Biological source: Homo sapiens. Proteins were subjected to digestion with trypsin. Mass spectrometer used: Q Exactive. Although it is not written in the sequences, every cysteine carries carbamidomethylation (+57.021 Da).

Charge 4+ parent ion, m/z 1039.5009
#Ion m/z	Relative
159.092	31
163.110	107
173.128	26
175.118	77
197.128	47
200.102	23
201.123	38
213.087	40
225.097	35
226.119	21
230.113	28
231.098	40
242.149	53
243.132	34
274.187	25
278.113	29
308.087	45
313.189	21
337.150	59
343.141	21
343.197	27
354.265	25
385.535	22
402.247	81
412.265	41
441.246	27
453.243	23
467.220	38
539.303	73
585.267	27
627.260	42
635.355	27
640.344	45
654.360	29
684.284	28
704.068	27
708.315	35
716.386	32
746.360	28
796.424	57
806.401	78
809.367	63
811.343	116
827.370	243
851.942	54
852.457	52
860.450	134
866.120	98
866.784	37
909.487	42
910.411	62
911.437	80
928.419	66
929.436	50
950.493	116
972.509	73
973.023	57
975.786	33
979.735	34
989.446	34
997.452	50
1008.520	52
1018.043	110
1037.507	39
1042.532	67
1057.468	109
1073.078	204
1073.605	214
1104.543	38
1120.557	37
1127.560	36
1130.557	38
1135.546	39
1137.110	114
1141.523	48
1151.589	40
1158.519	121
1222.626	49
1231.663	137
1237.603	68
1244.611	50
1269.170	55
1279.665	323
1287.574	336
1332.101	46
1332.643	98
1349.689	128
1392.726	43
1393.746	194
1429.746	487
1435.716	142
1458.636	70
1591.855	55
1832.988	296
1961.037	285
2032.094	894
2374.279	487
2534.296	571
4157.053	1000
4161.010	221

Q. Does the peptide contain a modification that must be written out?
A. No.

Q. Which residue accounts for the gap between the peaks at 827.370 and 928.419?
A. The spacing comes out at 101.049. That corresponds to threonine (T), residue mass 101.048.

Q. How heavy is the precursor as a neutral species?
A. 4153.974 Da; that is (m/z − 1.00728) times 4.

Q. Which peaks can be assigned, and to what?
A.
175.118,y1
225.097,b2
242.149,internal-IGA
274.187,y2
313.189,internal-AQL
402.247,y3
441.246,internal-QLAQ
467.220,b4
539.303,y4
627.260,b5
635.355,y5-NH3
640.344,y11++
654.360,y17+++
796.424,y14++
809.367,b7-H2O
827.370,b7
851.942,y15-NH3++
860.450,y15++
909.487,y7
910.411,b8-H2O
928.419,b8
972.509,y17-NH3++
1057.468,b9
1073.078,y19++
1137.110,y20++
1158.519,b10
1279.665,y11
1287.574,b11
1458.636,b26-NH3++
1591.855,y14
1832.988,y16
1961.037,y17
2032.094,y18

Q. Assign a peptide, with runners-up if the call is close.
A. HSLECSLTETESNYCAQLAQIQAQIGALEEQLHQVR
Conf.: 99%
Also possible: none